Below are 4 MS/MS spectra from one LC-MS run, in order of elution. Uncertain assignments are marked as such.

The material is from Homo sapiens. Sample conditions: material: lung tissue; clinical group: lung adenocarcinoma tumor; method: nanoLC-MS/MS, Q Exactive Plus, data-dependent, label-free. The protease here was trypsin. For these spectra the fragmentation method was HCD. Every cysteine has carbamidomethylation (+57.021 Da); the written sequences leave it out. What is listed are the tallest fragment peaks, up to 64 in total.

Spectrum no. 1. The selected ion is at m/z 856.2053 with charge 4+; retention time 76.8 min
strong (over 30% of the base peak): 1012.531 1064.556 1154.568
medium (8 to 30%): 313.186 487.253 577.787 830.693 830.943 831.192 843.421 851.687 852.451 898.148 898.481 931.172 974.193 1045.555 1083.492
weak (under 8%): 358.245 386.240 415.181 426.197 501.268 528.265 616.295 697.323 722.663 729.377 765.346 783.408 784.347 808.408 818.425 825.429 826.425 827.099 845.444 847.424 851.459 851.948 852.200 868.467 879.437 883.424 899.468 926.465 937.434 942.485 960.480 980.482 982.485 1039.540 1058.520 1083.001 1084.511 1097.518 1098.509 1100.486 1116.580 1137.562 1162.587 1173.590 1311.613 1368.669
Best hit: TKGVDEVTIVNILTNRSNAQRQDIAFAYQR picked at isotope +1 (prob. 55%)
Precursor neutral mass: 3420.792 Da (M+1 peak)
Peaks accounted for:
868.47 y7
898.15 y23^3
931.17 y24^3
974.19 y25^3
1012.53 y26^3
1045.56 y27^3
1064.56 y28^3
830.69 y29^4
386.24 b4
501.27 b5
729.38 b7
960.48 y16-18^2
358.25 a4
851.46 p-18^4
830.94 y29^4 isotope
831.19 y29^4 2nd isotope
898.48 y23^3 isotope

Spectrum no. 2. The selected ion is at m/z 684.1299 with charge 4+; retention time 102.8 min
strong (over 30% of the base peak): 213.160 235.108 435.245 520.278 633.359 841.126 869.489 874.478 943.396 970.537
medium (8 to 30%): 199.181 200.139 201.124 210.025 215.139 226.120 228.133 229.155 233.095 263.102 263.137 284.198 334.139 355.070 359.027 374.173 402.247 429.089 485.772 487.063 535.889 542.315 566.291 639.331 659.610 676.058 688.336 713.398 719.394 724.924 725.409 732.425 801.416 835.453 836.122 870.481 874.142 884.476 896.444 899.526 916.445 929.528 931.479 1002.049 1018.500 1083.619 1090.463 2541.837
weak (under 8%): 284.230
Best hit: LVADFMAKKFSLDALITHVLPFEK (prob. 90%)
Calculated monoisotopic mass: 2732.4975 Da; Intensity explained: 60%; Precursor neutral mass: 2732.490 Da; Order not shown by the fragments: D4-K8, K9-L15, P21-K24
Peaks accounted for:
520.28 y4
633.36 y5
732.43 y6
869.49 y7
435.25 y7^2
970.54 y8
485.77 y8^2
1083.62 y9
542.32 y9^2
929.53 y16^2
841.13 y22^3
874.14 y23^3
213.16 b2
284.20 b3
200.14 internal-AK
201.12 internal-SL
215.14 internal-IT
235.11 internal-FS
263.10 internal-DF
334.14 internal-ADF
374.17 internal-PFE
874.48 y23^3 isotope

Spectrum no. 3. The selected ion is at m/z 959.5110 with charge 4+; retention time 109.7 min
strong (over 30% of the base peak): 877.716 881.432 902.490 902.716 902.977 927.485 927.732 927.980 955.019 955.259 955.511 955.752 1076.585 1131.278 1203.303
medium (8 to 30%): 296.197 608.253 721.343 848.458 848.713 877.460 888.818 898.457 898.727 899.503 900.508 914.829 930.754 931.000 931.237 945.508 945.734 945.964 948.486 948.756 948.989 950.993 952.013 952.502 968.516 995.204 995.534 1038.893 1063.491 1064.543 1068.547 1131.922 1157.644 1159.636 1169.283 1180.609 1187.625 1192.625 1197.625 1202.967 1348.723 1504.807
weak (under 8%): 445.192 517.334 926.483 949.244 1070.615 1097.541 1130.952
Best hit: DLTDYLMKILTERGYSFTTTAEREIVRDIKEK (prob. 90%)
Calculated monoisotopic mass: 3833.9873 Da; Intensity explained: 35%; Precursor neutral mass: 3834.015 Da; Order not shown by the fragments: D1-L2, L10-S16, F17-R27, I29-K32
Peaks accounted for:
517.33 y4
968.52 y16^2
914.83 y23^3
952.50 y24^3
995.20 y25^3
1038.89 y26^3
1076.59 y27^3
1130.95 y28^3
1169.28 y29^3
1202.97 y30^3
445.19 b4
608.25 b5
721.34 b6
1068.55 b27^3
898.46 b15-17^2
955.02 p-18^4
955.26 p-17^4
955.51 p-17^4 isotope
995.53 y25^3 isotope
1203.30 y30^3 isotope

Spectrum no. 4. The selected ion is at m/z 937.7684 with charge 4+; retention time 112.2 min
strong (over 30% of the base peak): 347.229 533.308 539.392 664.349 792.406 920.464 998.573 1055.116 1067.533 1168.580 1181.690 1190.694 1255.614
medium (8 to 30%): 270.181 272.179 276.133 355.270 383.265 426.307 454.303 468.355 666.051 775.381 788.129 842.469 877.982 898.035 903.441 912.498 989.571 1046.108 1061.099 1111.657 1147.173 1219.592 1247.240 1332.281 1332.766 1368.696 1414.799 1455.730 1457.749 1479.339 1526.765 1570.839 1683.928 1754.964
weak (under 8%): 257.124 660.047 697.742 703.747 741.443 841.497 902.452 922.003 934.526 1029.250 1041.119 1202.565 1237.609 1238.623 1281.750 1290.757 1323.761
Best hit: IKIIAPPERKYSVWIGGSILASLSTFQQMWISK (prob. 99%)
Calculated monoisotopic mass: 3747.0586 Da; Intensity explained: 79%; Precursor neutral mass: 3747.044 Da; Order not shown by the fragments: I1-I3, P6-W14, G16-S18, I31-K33
Peaks accounted for:
347.23 y3
533.31 y4
664.35 y5
792.41 y6
920.46 y7
1067.53 y8
1168.58 y9
1255.61 y10
1368.70 y11
1455.73 y12
1526.77 y13
355.27 b3
468.36 b4
539.39 b5
841.50 b14^2
898.04 b15^2
998.57 b18^2
666.05 b18^3
1055.12 b19^2
703.75 b19^3
1111.66 b20^2
741.44 b20^3
1147.17 b21^2
1190.69 b22^2
1247.24 b23^2
1290.76 b24^2
1414.80 b26^2
775.38 y6-17
902.45 y7-18
903.44 y7-17
1237.61 y10-18
989.57 b18-18^2
1046.11 b19-18^2
1181.69 b22-18^2
1281.75 b24-18^2
1332.77 b25-17^2
257.12 internal-QQ
276.13 internal-FQ
426.31 internal-KIIA
1238.62 y10-18 isotope